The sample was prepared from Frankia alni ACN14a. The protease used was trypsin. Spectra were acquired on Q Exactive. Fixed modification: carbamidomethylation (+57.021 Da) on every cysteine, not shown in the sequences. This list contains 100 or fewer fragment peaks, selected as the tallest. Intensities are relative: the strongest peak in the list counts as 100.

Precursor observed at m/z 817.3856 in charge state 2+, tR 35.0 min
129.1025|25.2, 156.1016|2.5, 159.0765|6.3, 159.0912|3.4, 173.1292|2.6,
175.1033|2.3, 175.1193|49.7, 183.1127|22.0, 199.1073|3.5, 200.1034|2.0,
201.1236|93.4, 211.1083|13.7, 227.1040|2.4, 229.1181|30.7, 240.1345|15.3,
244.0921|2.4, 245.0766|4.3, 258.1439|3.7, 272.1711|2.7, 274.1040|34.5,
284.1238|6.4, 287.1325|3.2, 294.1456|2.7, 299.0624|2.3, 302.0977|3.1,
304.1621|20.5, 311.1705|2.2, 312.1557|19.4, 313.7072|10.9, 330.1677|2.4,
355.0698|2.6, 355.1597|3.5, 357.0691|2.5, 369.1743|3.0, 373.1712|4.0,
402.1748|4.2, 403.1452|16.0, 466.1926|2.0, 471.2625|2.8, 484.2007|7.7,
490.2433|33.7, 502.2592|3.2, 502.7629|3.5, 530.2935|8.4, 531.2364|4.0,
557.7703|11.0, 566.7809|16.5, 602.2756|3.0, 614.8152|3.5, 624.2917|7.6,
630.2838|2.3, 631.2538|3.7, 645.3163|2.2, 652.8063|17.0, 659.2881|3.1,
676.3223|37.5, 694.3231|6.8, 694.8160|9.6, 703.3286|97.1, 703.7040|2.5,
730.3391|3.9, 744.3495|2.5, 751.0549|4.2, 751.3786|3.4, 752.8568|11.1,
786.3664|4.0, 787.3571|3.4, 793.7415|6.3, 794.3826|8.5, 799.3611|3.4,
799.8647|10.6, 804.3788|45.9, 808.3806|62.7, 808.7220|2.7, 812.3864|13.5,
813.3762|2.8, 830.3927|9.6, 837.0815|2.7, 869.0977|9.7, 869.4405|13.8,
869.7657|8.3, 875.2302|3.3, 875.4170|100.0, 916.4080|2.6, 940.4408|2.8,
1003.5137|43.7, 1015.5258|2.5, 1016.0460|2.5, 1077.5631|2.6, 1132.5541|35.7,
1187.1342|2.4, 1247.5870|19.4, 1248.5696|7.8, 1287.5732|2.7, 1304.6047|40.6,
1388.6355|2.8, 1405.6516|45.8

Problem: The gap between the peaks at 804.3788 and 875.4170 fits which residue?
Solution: The gap amounts to 71.0382; the matching residue is alanine (A) at residue mass 71.0371.

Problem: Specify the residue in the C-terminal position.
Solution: Arginine, symbol R.

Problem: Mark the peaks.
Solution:
159.0765,internal-TG
159.0912,immonium W
175.1193,y1+
200.1034,internal-AQ
201.1236,a2+
211.1083,b2-H2O+
229.1181,b2+
240.1345,internal-EK-H2O
245.0766,internal-DE
258.1439,internal-EK
274.1040,internal-TGD
287.1325,y2-NH3+
302.0977,internal-GDE
304.1621,y2+
312.1557,b3-H2O+
330.1677,b3+
355.1597,internal-DEK-H2O
369.1743,b4-H2O+
373.1712,internal-DEK
403.1452,internal-TGDE
484.2007,b5-H2O+
490.2433,y3+
502.2592,y7++
502.7629,y7++ iso1
557.7703,y8-H2O++
566.7809,y8++
624.2917,y9++
631.2538,b6+
652.8063,y10++
659.2881,y4-NH3+
676.3223,y4+
694.3231,y11-H2O++
694.8160,y11-NH3++
703.3286,y11++
744.3495,y12-NH3++
752.8568,y12++
786.3664,y5-H2O+
787.3571,y5-NH3+
804.3788,y5+
808.3806,precursor-H2O++
812.3864,b8-H2O+
830.3927,b8+
875.4170,y6+
940.4408,b9-H2O+
1003.5137,y7+
1132.5541,y8+
1247.5870,y9+
1287.5732,y10-NH3+
1304.6047,y10+
1388.6355,y11-NH3+
1405.6516,y11+

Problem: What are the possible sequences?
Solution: {"EVTGDEKAQWWER": "confident, 99%"}

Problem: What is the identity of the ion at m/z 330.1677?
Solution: Ion b3+ is the peak at m/z 330.1677: the first 3 residues (EVT), charge 1+.

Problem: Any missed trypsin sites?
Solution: 1 found, after K7.

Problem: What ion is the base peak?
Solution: You are looking at y6+ at m/z 875.4170, which corresponds to the last 6 residues (AQWWER), charge 1+.

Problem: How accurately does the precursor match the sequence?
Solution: A theoretical m/z of 817.3839 puts the error at +2.1 ppm.